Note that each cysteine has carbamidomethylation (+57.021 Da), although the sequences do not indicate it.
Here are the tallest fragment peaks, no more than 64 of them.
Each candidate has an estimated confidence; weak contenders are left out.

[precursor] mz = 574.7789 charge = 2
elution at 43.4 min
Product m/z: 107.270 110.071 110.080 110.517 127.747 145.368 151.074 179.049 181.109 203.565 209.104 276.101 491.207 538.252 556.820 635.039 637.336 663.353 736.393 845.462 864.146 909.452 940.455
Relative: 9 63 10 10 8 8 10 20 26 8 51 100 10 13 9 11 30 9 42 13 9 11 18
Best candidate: HATEVVVHPC (0.99)
Modified residues: only the fixed ones; Calculated monoisotopic mass: 1147.5444 Da; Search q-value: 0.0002; Termini: one end was not made by the enzyme
Ion assignments: immonium H at 110.071, y1 at 179.049, a2 at 181.109, b2 at 209.104, y2 at 276.101, b5 at 538.252, b6 at 637.336, b7 at 736.393, y8 at 940.455

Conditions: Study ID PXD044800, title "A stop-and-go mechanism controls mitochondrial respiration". Species sampled: Saccharomyces cerevisiae. Mitochondria solubilised in digitonin for blue-native PAGE slices, or in Laemmli buffer for SDS-PAGE sections; in-gel tryptic digestion; nano-LC C18 reversed phase; Orbitrap Exploris 480, positive mode, data-dependent HCD MS/MS, label-free. Experimental condition: material: mitochondria. The protease here was trypsin. Instrument = Orbitrap Exploris 480.